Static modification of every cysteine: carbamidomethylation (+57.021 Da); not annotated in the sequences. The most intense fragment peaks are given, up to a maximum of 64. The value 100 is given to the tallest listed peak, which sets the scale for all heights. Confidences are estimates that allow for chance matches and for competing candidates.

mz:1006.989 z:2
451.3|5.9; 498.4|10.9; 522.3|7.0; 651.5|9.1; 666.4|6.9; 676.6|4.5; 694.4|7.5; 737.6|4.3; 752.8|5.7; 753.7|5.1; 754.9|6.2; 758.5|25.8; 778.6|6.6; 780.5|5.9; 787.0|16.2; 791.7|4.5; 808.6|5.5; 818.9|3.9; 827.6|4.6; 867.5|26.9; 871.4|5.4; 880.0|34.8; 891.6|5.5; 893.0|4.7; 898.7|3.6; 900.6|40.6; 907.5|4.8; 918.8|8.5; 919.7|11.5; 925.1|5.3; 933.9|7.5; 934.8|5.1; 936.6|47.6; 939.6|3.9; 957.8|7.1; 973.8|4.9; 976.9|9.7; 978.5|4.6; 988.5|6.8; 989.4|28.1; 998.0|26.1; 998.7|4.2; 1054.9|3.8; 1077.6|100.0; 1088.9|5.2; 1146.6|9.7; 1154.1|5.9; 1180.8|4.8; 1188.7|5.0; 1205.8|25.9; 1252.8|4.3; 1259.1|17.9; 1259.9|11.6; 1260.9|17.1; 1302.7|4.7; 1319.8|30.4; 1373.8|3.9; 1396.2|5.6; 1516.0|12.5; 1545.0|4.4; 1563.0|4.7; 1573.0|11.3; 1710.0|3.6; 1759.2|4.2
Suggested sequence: (+26)-IDWGPVNQPISEEAFER
P(correct): 0.85
Modified residues: an acetaldehyde adduct on the N-terminus
Theoretical neutral mass: 2011.9640 Da
Explained intensity: 61%
Cleavages seen: 11 of 16
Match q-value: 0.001
Protein: Phosphoenolpyruvate carboxykinase (ATP) (pckA, P54418)
Position in protein: 73-89
Organism: Bacillus subtilis
Precursor neutral mass: 2011.963 Da
Order taken from the database: I1-D2, P5-V6, P9-I10, S11-E12, E16-R17
Annotated peaks: 451.3 [y3], 522.3 [y4], 651.5 [y5], 867.5 [y7], 1077.6 [y9], 1205.8 [y10], 1319.8 [y11], 1516.0 [y13], 758.5 [y13 2+], 1573.0 [y14], 787.0 [y14 2+], 880.0 [y15 2+], 498.4 [b4], 694.4 [b6], 808.6 [b7], 936.6 [b8], 1146.6 [b10], 1563.0 [b14], 1710.0 [b15], 1188.7 [y10-NH3], 1302.7 [y11-NH3], 676.6 [b6-H2O], 919.7 [b8-NH3], 1545.0 [b14-H2O], 666.4 [a6], 998.0 [precursor-H2O 2+]

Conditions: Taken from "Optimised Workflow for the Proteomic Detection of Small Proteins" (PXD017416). Sample source (organism): Bacillus subtilis subsp. subtilis str. 168. The peptides result from digestion with trypsin. Fragmentation was carried out by CID. The fragment scans are low resolution (about ±0.5 m/z).